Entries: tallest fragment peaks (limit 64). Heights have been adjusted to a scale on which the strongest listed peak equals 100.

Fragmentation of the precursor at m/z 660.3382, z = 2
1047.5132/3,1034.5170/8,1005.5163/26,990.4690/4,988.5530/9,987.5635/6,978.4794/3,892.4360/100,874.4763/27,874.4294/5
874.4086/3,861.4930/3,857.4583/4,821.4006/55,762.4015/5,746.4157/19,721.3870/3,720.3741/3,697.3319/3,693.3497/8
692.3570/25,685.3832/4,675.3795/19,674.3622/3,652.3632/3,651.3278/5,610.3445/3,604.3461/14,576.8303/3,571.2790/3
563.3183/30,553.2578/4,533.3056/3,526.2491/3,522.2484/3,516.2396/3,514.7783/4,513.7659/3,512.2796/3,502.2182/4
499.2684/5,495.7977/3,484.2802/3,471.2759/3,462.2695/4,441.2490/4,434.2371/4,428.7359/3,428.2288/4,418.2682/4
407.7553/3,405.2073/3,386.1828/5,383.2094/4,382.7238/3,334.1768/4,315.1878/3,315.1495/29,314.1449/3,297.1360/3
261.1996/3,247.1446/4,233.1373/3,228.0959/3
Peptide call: GAWLAEETSSLR
Confidence in the match: secure, 99%
Chemical formula: C57H90N16O20; Monoisotopic mass: 1318.6517 Da; Precursor mass error: +7.7 ppm; Matched intensity: 53%; Cleavages seen: 6 of 11; Protein: Neurochondrin (NCDN, Q9UBB6); Protein positions: 400-411; Observed mass: 1318.662 Da; Termini: one end was not made by the enzyme; Order not shown by the fragments: G1-W3, S9-R12
Labelled peaks: 892.4360 is y_8 | 821.4006 is y_7 | 563.3183 is y_5 | 315.1495 is b_3 | 1005.5163 is y_9 | 692.3570 is y_6 | 874.4294 is y_8-18 | 499.2684 is b_5 | 651.3278 is precursor-18(2+) | 428.2288 is b_4 | 462.2695 is y_4 | 297.1360 is b_3-18

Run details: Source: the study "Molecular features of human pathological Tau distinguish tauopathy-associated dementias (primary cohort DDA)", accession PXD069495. The sample was taken from Homo sapiens. Recorded for this sample: material: cerebral cortex; clinical group: Alzheimer disease; extract: sarkosyl-insoluble fraction. Digestion enzyme: trypsin. The spectra were recorded on timsTOF Pro.